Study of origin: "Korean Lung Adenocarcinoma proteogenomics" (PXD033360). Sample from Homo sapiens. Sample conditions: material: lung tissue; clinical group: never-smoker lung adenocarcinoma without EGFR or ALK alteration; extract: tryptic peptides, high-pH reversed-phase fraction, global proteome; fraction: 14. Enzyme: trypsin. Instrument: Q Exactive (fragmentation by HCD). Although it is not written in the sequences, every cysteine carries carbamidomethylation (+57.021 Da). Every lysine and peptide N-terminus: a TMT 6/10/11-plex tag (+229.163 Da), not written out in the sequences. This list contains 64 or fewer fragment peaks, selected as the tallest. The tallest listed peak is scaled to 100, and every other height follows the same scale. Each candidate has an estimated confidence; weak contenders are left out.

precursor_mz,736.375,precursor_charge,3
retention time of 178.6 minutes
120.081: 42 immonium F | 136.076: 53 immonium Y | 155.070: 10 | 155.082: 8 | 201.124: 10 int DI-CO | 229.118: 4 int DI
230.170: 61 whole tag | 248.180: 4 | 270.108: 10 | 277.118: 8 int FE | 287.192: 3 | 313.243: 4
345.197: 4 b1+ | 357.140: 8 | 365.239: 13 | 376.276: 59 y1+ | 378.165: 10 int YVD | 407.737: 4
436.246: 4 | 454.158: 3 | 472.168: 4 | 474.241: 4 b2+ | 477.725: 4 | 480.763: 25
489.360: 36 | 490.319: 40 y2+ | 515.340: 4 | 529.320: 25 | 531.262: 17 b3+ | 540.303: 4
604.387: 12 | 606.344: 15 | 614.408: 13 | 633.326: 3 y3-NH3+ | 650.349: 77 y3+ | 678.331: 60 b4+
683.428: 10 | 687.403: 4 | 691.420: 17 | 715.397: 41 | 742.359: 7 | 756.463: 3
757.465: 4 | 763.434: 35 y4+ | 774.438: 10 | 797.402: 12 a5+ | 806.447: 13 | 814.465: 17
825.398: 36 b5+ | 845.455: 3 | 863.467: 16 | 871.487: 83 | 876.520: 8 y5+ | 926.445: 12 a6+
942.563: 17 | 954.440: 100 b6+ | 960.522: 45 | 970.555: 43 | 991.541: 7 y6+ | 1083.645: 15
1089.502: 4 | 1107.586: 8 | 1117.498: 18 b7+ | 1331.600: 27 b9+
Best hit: DEGFFEYVDILCNK
Probability: 99%
Other candidates: nothing close
Mods: only the fixed ones
Bonds covered: 13 of 13
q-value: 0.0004
Order not shown by the fragments: none